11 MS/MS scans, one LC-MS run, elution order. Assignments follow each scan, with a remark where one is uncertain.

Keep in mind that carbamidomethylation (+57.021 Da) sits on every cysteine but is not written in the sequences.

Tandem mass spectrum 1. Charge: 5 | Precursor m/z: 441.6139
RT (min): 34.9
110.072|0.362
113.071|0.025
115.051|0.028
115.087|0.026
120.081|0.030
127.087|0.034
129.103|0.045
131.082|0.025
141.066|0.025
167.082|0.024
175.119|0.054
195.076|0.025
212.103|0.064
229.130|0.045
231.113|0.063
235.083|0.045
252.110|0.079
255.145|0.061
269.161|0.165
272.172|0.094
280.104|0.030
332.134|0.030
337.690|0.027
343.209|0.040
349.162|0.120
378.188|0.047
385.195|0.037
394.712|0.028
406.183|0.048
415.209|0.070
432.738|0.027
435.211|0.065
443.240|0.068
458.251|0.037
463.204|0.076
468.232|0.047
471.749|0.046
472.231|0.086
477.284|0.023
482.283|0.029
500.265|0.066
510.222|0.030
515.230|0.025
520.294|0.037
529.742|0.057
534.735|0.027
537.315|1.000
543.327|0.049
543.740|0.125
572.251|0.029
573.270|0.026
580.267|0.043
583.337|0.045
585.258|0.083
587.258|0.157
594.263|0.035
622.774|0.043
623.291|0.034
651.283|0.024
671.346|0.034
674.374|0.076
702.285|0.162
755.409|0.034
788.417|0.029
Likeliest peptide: EFRGDDGRGGGTGGPNHPPAPR 0.90
Mods: none | Mass error: +2.9 ppm | Matched intensity: 71% | Taxon: Homo sapiens
Marked peaks:
  175.119 y1
  272.172 y2
  343.209 y3
  537.315 y5
  269.161 y5^2+
  674.374 y6
  337.690 y6^2+
  788.417 y7
  394.712 y7^2+
  443.240 y8^2+
  471.749 y9^2+
  500.265 y10^2+
  255.145 y2-NH3
  520.294 y5-NH3
  415.209 b3-H2O
  472.231 b4-H2O
  587.258 b5-H2O
  702.285 b6-H2O
  515.230 b10-H2O^2+
  543.740 b11-H2O^2+
  594.263 b12-H2O^2+
  622.774 b13-H2O^2+
  651.283 b14-H2O^2+
  115.051 internal GG
  212.103 internal PN
  252.110 internal NH
  349.162 internal PNH
  406.183 internal GPNH
  110.072 H immonium
  120.081 F immonium

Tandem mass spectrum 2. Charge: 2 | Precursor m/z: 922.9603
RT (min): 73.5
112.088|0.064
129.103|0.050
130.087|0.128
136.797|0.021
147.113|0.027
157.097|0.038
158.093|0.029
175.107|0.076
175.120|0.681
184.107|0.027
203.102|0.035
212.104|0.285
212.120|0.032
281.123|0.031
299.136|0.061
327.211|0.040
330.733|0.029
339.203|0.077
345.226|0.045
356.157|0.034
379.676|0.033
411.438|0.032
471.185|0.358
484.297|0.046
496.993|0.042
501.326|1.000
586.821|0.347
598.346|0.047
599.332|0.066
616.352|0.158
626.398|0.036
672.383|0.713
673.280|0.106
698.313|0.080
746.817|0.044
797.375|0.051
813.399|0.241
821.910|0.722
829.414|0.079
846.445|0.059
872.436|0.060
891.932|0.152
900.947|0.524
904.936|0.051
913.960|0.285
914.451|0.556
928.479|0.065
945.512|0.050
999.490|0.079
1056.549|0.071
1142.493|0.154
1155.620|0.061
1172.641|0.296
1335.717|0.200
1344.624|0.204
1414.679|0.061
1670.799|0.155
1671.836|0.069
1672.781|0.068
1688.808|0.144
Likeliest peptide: TTPNSGDVQVTEDAVRR 0.99
Mods: none | Mass error: +2.0 ppm | Matched intensity: 66% | Taxon: Homo sapiens
Marked peaks:
  175.120 y1
  501.326 y4
  616.352 y5
  846.445 y7
  945.512 y8
  1172.641 y10
  586.821 y10^2+
  821.910 y15^2+
  872.436 y16^2+
  203.102 b2
  673.280 b7
  1670.799 b16
  158.093 y1-NH3
  484.297 y4-NH3
  598.346 y5-H2O
  599.332 y5-NH3
  829.414 y7-NH3
  928.479 y8-NH3
  1056.549 y9-NH3
  1155.620 y10-NH3
  813.399 y15-NH3^2+
  175.107 a2
  913.960 prec-H2O^2+
  914.451 prec-NH3^2+
  184.107 internal PN-CO
  212.104 internal PN
  281.123 internal PNS-H2O
  299.136 internal PNS
  356.157 internal PNSG
  471.185 internal PNSGD
  112.088 R-NH3 immonium

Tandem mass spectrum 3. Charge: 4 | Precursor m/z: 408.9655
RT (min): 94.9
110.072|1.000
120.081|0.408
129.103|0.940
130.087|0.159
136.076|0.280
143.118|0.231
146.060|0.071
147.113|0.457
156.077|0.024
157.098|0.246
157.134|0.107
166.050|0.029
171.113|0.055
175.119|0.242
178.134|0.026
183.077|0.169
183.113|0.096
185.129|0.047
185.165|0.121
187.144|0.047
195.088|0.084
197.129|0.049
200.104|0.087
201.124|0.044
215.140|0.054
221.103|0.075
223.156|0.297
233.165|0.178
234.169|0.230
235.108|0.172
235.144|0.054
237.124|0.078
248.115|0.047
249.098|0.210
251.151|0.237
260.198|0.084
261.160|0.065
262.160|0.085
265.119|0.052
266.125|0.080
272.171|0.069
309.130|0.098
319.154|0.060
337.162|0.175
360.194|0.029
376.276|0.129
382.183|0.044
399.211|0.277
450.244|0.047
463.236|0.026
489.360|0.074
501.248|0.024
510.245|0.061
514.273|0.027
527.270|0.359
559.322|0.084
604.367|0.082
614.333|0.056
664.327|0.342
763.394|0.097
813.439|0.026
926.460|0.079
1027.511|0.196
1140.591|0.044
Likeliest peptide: (carb)-LAQHITYVHQHSR 0.99
Mods: carbamylation on the N-terminus | Mass error: +2.9 ppm | Matched intensity: 57% | Taxon: Homo sapiens
Marked peaks:
  175.119 y1
  399.211 y3
  527.270 y4
  664.327 y5
  763.394 y6
  926.460 y7
  1027.511 y8
  1140.591 y9
  157.098 b1
  382.183 y3-NH3
  510.245 y4-NH3
  129.103 a1
  187.144 internal IT-CO
  197.129 internal IT-H2O
  200.104 internal AQ
  215.140 internal IT
  223.156 internal HI-CO
  237.124 internal TY-CO
  251.151 internal HI
  265.119 internal TY
  266.125 internal QH
  337.162 internal AQH
  450.244 internal AQHI
  501.248 internal TYVH
  110.072 H immonium
  136.076 Y immonium

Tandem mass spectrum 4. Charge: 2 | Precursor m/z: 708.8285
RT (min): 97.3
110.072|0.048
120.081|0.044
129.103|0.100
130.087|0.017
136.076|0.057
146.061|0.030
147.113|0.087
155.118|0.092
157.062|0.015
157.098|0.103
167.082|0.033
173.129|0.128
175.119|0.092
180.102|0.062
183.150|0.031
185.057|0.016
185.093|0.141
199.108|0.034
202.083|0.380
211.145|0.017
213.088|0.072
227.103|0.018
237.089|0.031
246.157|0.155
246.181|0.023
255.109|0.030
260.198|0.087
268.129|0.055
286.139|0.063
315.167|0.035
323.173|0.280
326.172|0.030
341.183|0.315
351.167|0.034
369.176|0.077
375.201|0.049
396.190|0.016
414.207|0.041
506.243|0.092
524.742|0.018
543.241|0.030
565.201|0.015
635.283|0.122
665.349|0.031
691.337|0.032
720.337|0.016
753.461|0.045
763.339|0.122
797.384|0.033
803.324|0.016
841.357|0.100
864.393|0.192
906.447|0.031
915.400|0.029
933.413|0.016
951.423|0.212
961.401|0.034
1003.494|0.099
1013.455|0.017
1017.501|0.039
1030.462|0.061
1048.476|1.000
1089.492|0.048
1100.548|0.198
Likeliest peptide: (pyro)-QGSIPSTQEMEAR 0.99
Mods: cyclisation to pyroglutamate on the N-terminus | Mass error: +5.2 ppm | Matched intensity: 54% | Taxon: Homo sapiens
Marked peaks:
  175.119 y1
  246.157 y2
  375.201 y3
  506.243 y4
  635.283 y5
  763.339 y6
  864.393 y7
  951.423 y8
  1048.476 y9
  524.742 y9^2+
  369.176 b4
  933.413 y8-H2O
  1030.462 y9-H2O
  351.167 b4-H2O
  341.183 a4
  157.098 internal PS-CO
  167.082 internal PS-H2O
  183.150 internal IP-CO
  185.093 internal PS
  211.145 internal IP
  268.129 internal PST-H2O
  286.139 internal PST
  543.241 internal PSTQE

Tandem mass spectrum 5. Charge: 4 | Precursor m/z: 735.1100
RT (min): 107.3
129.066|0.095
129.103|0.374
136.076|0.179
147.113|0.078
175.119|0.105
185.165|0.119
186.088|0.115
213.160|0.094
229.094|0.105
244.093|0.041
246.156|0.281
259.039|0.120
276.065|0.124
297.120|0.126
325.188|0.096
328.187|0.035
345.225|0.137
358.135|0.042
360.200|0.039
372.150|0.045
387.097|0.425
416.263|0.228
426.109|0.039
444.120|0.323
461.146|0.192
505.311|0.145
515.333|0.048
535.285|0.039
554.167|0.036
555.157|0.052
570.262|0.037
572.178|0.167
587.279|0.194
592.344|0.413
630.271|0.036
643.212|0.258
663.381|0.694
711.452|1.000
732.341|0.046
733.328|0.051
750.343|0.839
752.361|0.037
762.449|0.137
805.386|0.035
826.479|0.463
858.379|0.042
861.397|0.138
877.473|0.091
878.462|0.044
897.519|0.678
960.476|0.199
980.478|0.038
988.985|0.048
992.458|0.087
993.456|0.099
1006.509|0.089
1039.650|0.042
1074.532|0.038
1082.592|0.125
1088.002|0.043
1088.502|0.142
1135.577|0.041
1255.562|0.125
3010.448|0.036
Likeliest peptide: KTGQGDYPLNNELDKEQEDVASTTRK at M+1 0.60; alternatively KTGQGDYPLNNELDKEQ(deam)EDVASTTRK 0.20
The 1 Da shift has two readings: isotope or deamidation.
Taxon: Homo sapiens
Marked peaks for the leading candidate:
  147.113 y1
  505.311 y4
  592.344 y5
  663.381 y6
  762.449 y7
  877.473 y8
  1006.509 y9
  988.985 y17^2+
  587.279 b6
  750.343 b7
  960.476 b9
  1074.532 b10
  1088.002 b19^2+
  129.103 y1-H2O
  980.478 y17-NH3^2+
  732.341 b7-H2O
  325.188 internal PLN
  358.135 internal NNE
  136.076 Y immonium
  1088.502 b19^2+ isotope

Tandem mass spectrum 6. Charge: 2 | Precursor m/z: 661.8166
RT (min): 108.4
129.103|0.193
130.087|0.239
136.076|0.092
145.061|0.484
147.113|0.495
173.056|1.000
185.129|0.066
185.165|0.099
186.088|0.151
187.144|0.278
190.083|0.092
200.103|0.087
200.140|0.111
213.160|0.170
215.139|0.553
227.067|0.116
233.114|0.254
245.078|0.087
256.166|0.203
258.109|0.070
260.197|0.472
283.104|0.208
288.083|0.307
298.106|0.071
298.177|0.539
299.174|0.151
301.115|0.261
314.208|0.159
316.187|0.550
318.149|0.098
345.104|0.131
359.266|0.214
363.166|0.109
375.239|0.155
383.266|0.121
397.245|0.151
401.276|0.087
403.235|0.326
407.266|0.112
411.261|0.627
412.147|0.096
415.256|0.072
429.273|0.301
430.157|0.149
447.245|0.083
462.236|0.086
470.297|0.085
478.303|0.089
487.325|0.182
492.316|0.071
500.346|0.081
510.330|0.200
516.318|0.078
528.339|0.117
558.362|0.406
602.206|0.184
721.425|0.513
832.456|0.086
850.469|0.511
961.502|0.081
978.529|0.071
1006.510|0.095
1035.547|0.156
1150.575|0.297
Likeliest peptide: (carb)-EDGQEYAQVIK 0.99
Mods: carbamylation on the N-terminus | Mass error: +2.7 ppm | Matched intensity: 55%
Marked peaks:
  147.113 y1
  260.197 y2
  359.266 y3
  487.325 y4
  558.362 y5
  721.425 y6
  850.469 y7
  978.529 y8
  1035.547 y9
  1150.575 y10
  173.056 b1
  288.083 b2
  345.104 b3
  602.206 b5
  129.103 y1-H2O
  130.087 y1-NH3
  470.297 y4-NH3
  832.456 y7-H2O
  961.502 y8-NH3
  145.061 a1
  185.165 internal VI-CO
  186.088 internal GQ
  200.103 internal AQ
  213.160 internal VI
  258.109 internal QE
  299.174 internal AQV
  301.115 internal DGQ
  363.166 internal YAQ
  430.157 internal DGQE
  462.236 internal YAQV
  136.076 Y immonium

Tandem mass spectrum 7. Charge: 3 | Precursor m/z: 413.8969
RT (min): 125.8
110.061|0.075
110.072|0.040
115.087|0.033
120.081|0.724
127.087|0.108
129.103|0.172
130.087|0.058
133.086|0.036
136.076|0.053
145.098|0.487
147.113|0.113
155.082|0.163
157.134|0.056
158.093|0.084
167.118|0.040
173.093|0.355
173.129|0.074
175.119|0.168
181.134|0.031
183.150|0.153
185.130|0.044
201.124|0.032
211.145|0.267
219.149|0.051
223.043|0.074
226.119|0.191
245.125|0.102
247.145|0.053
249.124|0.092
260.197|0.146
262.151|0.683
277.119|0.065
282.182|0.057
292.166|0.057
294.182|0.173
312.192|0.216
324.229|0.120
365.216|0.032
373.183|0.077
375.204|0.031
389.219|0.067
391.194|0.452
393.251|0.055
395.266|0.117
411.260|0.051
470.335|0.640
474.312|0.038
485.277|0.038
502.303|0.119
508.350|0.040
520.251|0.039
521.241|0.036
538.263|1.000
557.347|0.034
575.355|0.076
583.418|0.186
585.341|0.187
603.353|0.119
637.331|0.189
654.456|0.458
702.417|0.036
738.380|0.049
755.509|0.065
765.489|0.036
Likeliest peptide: KYPLTVFESR 0.99
Mods: none | Mass error: +2.4 ppm | Matched intensity: 58% | Taxon: Homo sapiens
Marked peaks:
  175.119 y1
  262.151 y2
  391.194 y3
  538.263 y4
  637.331 y5
  738.380 y6
  292.166 b2
  389.219 b3
  502.303 b4
  603.353 b5
  702.417 b6
  158.093 y1-NH3
  245.125 y2-NH3
  373.183 y3-H2O
  520.251 y4-H2O
  521.241 y4-NH3
  485.277 b4-NH3
  585.341 b5-H2O
  474.312 a4
  575.355 a5
  173.129 internal TV-CO
  183.150 internal PL-CO
  201.124 internal TV
  211.145 internal PL
  219.149 internal VF-CO
  247.145 internal VF
  249.124 internal FE-CO
  277.119 internal FE
  294.182 internal PLT-H2O
  312.192 internal PLT
  411.260 internal PLTV
  120.081 F immonium
  136.076 Y immonium

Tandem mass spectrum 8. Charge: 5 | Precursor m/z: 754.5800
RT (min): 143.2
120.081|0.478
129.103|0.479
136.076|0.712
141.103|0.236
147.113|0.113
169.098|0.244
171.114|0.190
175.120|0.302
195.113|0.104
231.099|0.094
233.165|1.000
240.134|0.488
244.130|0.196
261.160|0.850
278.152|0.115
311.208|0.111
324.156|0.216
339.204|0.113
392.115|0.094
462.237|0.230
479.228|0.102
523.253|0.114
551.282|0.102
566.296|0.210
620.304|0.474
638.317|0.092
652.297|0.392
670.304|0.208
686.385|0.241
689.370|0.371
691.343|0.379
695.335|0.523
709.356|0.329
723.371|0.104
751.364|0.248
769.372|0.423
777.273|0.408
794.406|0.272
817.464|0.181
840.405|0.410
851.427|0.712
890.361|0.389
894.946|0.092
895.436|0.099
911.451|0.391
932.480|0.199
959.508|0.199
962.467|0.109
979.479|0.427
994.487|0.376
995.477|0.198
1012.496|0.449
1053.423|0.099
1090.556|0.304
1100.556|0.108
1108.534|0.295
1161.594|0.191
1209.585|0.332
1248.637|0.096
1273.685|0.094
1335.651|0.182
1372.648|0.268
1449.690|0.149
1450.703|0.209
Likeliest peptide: IFPPETSASVAATPPPSTASAPAAVN(deam)SSASADKPLSNMK 0.90
Mods: deamidation on N26 | Mass error: +1.9 ppm | Matched intensity: 36% | Taxon: Homo sapiens
Marked peaks:
  147.113 y1
  278.152 y2
  479.228 y4
  689.370 y6
  817.464 y7
  932.480 y8
  1090.556 y10
  1161.594 y11
  1248.637 y12
  1335.651 y13
  1450.703 y14
  894.946 y18^2+
  261.160 b2
  1100.556 b11
  129.103 y1-H2O
  566.296 b5-H2O
  233.165 a2
  240.134 internal APA
  244.130 internal AAT
  324.156 internal PPE
  339.204 internal PAAV
  551.282 internal PPPSTA
  120.081 F immonium

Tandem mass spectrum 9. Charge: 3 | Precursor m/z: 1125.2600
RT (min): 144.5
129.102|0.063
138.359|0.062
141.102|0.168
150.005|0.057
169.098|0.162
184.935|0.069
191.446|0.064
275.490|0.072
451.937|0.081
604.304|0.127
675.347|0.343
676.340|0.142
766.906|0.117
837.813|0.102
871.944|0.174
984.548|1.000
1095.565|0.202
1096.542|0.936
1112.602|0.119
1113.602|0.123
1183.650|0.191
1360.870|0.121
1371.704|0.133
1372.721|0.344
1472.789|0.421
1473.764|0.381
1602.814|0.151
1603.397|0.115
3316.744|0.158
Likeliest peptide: APPSSSVTGAHVAQIQAQGITSTAQPLVAGTANGGK at M+1 0.90
Mods: none | Matched intensity: 52% | Taxon: Homo sapiens
Marked peaks:
  604.304 y7
  675.347 y8
  984.548 y11
  1112.602 y12
  1183.650 y13
  1371.704 y15
  1472.789 y16
  169.098 b2
  1602.814 b17
  1095.565 b23^2+
  129.102 y1-H2O
  141.102 a2
  1113.602 y12 isotope

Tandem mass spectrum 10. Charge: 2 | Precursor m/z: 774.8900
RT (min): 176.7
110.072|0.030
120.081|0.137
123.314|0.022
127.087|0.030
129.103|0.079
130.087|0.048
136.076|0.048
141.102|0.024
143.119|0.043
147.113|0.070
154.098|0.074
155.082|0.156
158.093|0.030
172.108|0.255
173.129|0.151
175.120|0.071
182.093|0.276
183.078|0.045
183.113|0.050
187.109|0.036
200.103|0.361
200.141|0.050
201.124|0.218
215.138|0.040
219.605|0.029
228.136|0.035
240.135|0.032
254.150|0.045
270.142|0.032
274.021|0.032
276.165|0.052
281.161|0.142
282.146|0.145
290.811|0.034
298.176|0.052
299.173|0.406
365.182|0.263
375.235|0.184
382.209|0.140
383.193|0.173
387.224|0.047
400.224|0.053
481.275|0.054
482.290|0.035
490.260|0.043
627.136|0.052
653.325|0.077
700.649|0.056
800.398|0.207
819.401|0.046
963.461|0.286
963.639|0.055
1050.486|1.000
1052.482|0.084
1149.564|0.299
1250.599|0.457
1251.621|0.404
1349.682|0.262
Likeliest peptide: QAVTVSYFYDVTR 0.99
Mods: none | Mass error: +2.2 ppm | Matched intensity: 75% | Taxon: Homo sapiens
Marked peaks:
  175.120 y1
  276.165 y2
  375.235 y3
  490.260 y4
  653.325 y5
  800.398 y6
  963.461 y7
  1050.486 y8
  1149.564 y9
  1250.599 y10
  1349.682 y11
  200.103 b2
  299.173 b3
  400.224 b4
  158.093 y1-NH3
  182.093 b2-H2O
  183.078 b2-NH3
  281.161 b3-H2O
  282.146 b3-NH3
  382.209 b4-H2O
  383.193 b4-NH3
  481.275 b5-H2O
  172.108 a2
  173.129 internal VT-CO
  183.113 internal VT-H2O
  187.109 internal VS
  201.124 internal VT
  387.224 internal VTVS
  120.081 F immonium
  136.076 Y immonium

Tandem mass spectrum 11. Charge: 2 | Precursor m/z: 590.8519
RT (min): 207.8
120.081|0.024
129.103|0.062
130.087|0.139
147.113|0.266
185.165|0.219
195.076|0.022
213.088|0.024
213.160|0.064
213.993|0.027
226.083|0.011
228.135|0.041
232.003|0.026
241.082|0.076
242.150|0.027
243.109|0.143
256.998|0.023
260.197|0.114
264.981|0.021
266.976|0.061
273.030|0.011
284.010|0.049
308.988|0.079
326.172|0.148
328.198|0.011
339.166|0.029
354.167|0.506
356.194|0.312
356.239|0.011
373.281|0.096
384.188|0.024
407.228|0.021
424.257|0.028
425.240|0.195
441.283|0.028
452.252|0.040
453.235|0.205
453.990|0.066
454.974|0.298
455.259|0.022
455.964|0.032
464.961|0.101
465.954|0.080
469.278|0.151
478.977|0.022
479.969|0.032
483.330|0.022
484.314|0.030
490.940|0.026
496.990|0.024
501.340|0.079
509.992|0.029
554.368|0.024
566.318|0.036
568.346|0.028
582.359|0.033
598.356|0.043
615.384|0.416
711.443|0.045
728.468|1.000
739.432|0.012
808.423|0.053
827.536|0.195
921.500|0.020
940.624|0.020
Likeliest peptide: (pyro)-QELVLNQLIK 0.99
Mods: cyclisation to pyroglutamate on the N-terminus | Mass error: +2.5 ppm | Matched intensity: 78% | Taxon: Homo sapiens
Marked peaks:
  147.113 y1
  260.197 y2
  373.281 y3
  501.340 y4
  615.384 y5
  728.468 y6
  827.536 y7
  940.624 y8
  241.082 b2
  354.167 b3
  453.235 b4
  566.318 b5
  808.423 b7
  921.500 b8
  129.103 y1-H2O
  130.087 y1-NH3
  483.330 y4-H2O
  484.314 y4-NH3
  598.356 y5-NH3
  711.443 y6-NH3
  213.088 a2
  326.172 a3
  425.240 a4
  185.165 internal LV-CO
  213.160 internal LV
  228.135 internal LN
  242.150 internal QL
  243.109 internal NQ
  356.194 internal LNQ
  455.259 internal VLNQ
  469.278 internal LNQL

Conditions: Species sampled: Homo sapiens. The sample: strain: HEK293T; material: cells; method: Q Exactive, data-dependent MS/MS. Cleavage enzyme: trypsin. Fragmentation by HCD.